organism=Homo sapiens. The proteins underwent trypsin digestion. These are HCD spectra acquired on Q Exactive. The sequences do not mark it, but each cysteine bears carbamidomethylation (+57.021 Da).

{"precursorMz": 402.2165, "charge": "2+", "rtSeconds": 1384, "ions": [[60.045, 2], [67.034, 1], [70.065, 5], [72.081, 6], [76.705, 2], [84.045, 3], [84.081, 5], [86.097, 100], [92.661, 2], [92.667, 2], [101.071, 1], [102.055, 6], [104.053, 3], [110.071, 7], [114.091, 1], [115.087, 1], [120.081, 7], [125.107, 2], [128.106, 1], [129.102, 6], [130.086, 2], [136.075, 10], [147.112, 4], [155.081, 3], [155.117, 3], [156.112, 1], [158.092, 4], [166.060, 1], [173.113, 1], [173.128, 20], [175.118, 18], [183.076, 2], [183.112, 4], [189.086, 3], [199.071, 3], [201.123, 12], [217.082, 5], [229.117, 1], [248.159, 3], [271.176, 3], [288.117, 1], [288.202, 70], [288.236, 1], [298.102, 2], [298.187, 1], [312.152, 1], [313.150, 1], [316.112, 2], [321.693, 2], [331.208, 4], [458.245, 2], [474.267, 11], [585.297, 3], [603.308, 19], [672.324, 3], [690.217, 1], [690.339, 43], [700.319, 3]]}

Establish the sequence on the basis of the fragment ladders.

Neutral mass 802.418 Da (precursor m/z 402.2165, 2+).

y series | from C-terminus | start H2O + H+ (19.018):
y1 175.118: +156.100 = R
y2 288.202: +113.084 = L/I
y(n) 474.267: +186.065 = possibly W, or A + D, or E + G (order not shown)
y(n) 603.308: +129.041 = E
y(n) 690.339: +87.031 = S
Gap between the last y ion and the whole peptide (MH+): 113.09 = L/I

Partial sequence: LSE(186.065 Da)LR. L = Leu or Ile.

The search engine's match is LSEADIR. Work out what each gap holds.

186.065 = AD (calculated 186.064)
Calculated mass 802.418 Da; observed 802.418 Da.

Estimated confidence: 99%
Fragment annotation: {"y1": 175.12, "y2": 288.20, "y4": 474.27, "y5": 603.31, "y6": 690.34, "b2": 201.12, "y1-NH3": 158.09, "y2-NH3": 271.18, "y5-H2O": 585.30, "y6-H2O": 672.32, "b2-H2O": 183.11, "b3-H2O": 312.15, "a2": 173.13, "int(SE-CO)": 189.09, "int(SE-H2O)": 199.07, "int(SE)": 217.08, "int(DI)": 229.12, "int(SEA)": 288.12, "int(EAD-H2O)": 298.10, "int(EAD)": 316.11, "imm. S": 60.05, "imm. E-H2O": 84.05, "imm. L/I": 86.10, "imm. E": 102.06}